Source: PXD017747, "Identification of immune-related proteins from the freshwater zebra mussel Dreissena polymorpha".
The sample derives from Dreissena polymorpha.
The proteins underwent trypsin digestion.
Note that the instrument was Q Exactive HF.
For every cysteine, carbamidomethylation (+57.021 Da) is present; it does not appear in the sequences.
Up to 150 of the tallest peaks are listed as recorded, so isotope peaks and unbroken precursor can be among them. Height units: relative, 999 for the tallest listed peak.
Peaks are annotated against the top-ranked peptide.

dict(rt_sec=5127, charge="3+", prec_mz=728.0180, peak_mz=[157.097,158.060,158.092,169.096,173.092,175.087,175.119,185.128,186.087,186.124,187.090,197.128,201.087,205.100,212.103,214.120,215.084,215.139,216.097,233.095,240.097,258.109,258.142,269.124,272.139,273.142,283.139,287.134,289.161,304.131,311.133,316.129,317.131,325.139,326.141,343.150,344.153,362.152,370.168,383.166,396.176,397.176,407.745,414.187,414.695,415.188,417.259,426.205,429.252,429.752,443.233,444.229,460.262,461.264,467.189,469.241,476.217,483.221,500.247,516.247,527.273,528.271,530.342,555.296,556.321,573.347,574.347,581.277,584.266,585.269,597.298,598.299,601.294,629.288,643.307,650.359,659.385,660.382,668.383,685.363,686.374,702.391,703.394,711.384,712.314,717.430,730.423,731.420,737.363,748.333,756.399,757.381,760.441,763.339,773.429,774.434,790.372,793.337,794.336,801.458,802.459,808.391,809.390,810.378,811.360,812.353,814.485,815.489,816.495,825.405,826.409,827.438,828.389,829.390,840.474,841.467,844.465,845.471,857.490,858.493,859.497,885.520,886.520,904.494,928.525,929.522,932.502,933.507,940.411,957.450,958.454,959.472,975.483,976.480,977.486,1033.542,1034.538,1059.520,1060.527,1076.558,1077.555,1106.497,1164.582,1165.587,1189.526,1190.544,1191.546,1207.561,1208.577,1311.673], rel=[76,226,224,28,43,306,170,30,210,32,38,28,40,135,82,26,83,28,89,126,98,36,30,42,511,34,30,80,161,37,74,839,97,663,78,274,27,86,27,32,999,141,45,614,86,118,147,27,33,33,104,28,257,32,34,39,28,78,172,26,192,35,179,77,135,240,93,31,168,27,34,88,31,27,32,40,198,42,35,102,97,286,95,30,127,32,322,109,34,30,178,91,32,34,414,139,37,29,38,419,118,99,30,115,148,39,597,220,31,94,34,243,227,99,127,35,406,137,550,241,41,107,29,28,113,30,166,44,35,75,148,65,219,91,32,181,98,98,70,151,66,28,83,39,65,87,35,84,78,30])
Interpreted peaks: none made
Putative IDs: not identified